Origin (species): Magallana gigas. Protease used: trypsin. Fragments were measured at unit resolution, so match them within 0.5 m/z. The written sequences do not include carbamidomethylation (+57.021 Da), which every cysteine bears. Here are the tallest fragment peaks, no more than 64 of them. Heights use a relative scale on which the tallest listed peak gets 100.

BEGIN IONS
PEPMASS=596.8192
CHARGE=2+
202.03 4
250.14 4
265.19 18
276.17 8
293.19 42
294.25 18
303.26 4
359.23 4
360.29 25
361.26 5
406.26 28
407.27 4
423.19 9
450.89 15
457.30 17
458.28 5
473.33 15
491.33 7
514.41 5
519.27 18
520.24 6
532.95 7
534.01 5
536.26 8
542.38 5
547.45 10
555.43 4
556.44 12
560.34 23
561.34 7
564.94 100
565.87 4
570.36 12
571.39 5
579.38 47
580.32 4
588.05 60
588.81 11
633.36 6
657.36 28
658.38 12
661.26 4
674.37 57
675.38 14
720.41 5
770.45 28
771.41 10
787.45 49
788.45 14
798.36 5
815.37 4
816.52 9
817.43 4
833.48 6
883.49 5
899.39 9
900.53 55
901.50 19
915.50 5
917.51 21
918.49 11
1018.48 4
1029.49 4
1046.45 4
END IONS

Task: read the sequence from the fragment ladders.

Precursor m/z 596.8192, charge 2+, neutral mass 1191.624 Da.

For the y series, read from the C-terminus and start from water plus a proton (19.018):
y2 303.26: +284.24 = tentatively F + H, or H + M(+15.99), or K/Q + R, order unknown
y3 360.29: +57.03 = G
y4 473.33: +113.04 = L/I
y5 560.34: +87.01 = S
y6 674.37: +114.03 = N
y7 787.45: +113.08 = L/I
y8 900.53: +113.08 = L/I
y9 1029.49: +128.96 = E
End of the y ladder to MH+: 163.14 = Y

b series | from N-terminus | start H+ (1.007):
b2 293.19: +292.18 = tentatively E + Y, order unknown
b3 406.26: +113.07 = L/I
b4 519.27: +113.01 = L/I
b5 633.36: +114.09 = N
b6 720.41: +87.05 = S
b7 833.48: +113.07 = L/I
b9 1018.48: +185.00 = tentatively A + N, or G + K/Q, order unknown
Remaining mass between the last b ion and MH+ - H2O: 156.14 = R

Between the cleavages of b 1018.48 and y 303.26, by the precursor mass: 128.10 = K/Q

Match = YEILNSLGQR, mass (calc.) = 1191.625 Da. The mass differences alone cannot distinguish L from I or K from Q.

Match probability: 0.99
Annotation:
a_2+	265.19
b_2+	293.19
y_2+	303.26
y_3+	360.29
y_3+ 13C	361.26
b_3+	406.26
b_3+ 13C	407.27
y_8++	450.89
y_4+	473.33
a_4+	491.33
b_4+	519.27
b_4+ 13C	520.24
y_5-H2O+	542.38
y_5+	560.34
y_5+ 13C	561.34
precursor-H2O++	588.05
b_5+	633.36
y_6-NH3+	657.36
y_6-NH3+ 13C	658.38
y_6+	674.37
y_6+ 13C	675.38
b_6+	720.41
y_7-NH3+	770.45
y_7-NH3+ 13C	771.41
y_7+	787.45
y_7+ 13C	788.45
b_7-H2O+	815.37
b_7-NH3+	816.52
b_7-NH3+ 13C	817.43
b_7+	833.48
y_8-NH3+	883.49
y_8+	900.53
y_8+ 13C	901.50
b_9+	1018.48
y_9+	1029.49